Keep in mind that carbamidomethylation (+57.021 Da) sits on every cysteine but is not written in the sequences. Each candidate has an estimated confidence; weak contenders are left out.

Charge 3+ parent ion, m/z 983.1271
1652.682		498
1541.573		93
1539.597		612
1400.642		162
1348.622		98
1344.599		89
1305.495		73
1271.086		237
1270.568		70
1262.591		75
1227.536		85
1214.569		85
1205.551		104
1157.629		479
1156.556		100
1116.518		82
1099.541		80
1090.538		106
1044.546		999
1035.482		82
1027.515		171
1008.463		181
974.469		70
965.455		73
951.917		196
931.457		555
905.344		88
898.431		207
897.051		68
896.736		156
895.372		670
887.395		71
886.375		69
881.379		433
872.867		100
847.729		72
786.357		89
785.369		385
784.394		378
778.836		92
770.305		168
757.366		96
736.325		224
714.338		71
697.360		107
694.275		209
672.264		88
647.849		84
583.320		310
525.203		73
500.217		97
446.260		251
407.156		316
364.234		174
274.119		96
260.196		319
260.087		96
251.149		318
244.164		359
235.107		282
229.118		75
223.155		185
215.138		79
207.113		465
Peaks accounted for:
m/z 1044.546: y9
m/z 895.372: b15 2+
m/z 1539.597: b13
m/z 931.457: y8
m/z 1652.682: b14
m/z 1157.629: y10
m/z 207.113: a2
m/z 784.394: y7
m/z 260.196: y2
m/z 251.149: int(LH)
m/z 407.156: b4
m/z 583.320: y5
m/z 235.107: b2
m/z 446.260: y4
m/z 951.917: b16 2+
m/z 223.155: int(LH-CO)
m/z 1008.463: b17 2+
m/z 364.234: int(LHI)
m/z 1027.515: y9-NH3
m/z 770.305: b13 2+
m/z 1400.642: b24 2+
m/z 697.360: y6
m/z 1090.538: y18-NH3 2+
m/z 1205.551: y20-NH3 2+
m/z 1156.556: y19 2+
m/z 260.087: int(SGD)
m/z 274.119: b3-H2O
m/z 647.849: y11 2+
m/z 229.118: int(DL)
m/z 1270.568: b22-H2O 2+
m/z 886.375: b15-H2O 2+
Top hit: FSGDLDDQTCREDLHILFSNHGEIK as its M+1 isotope (prob. 90%)
Modified residues: only the fixed ones; Calculated mass: 2945.3614 Da; Intensity explained: 67%; Protein match: Lupus La protein (SSB, P05455); Protein positions: 236-260; Organism: Homo sapiens; Observed mass: 2946.359 Da (M+1 peak); Order not shown by the fragments: F1-S2, G3-D4, L5-D6, D7-D13, G22-E23

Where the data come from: The origin of the sample is Homo sapiens. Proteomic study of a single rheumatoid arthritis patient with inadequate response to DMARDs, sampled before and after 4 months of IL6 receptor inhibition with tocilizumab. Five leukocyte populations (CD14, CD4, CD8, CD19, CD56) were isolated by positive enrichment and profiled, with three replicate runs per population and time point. Sample details: clinical group: rheumatoid arthritis; material: CD4+ T cells; method: LC-MS/MS Q Exactive. enzyme=trypsin. Precursor fragmentation: HCD.